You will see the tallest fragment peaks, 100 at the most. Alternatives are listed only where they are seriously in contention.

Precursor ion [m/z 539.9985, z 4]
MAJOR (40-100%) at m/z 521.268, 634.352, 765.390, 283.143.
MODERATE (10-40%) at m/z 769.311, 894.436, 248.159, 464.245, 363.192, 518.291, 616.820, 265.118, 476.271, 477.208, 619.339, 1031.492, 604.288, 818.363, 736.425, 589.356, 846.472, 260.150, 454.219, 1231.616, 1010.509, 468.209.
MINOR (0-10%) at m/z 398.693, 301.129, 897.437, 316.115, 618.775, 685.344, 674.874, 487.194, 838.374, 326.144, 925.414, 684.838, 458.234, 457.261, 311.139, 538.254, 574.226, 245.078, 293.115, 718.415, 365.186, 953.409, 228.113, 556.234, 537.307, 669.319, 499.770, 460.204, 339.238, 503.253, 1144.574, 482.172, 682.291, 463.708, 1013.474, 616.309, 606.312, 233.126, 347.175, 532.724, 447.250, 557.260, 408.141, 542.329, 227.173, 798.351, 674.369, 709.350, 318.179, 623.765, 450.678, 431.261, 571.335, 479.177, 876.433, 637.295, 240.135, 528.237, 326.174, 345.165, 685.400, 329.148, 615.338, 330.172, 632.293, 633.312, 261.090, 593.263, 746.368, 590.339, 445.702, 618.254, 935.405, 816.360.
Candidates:
1. FYEDAYHSLHEMIGTSTR | 99%
PTMs: none
Theoretical neutral mass: 2155.9633 Da
Error: +0.7 ppm
Explained intensity: 37%
Bond coverage: 10 of 17
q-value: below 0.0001
Precursor neutral mass: 2155.965 Da
Labelled peaks: 464.245 y4+, 521.268 y5+, 634.352 y6+, 765.390 y7+, 894.436 y8+, 1031.492 y9+, 1144.574 y10+, 1231.616 y11+, 616.309 y11++, 684.838 y12++, 311.139 b2+, 503.253 y5-H2O+, 1013.474 y9-H2O+, 283.143 a2+, 316.115 int. EDA, 408.141 int. YED, 479.177 int. YEDA, 487.194 int. DAYH, 685.344 y12++ M+1

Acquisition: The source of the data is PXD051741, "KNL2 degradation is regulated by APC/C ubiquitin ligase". The specimen is from Arabidopsis thaliana. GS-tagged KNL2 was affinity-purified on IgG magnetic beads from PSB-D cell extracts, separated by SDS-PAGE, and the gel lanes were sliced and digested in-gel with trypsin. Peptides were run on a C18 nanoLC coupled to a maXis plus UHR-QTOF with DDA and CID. The sample: extract: IgG bead affinity purification, in-gel tryptic digest. The proteins were cleaved with trypsin. Note that the instrument was maXis.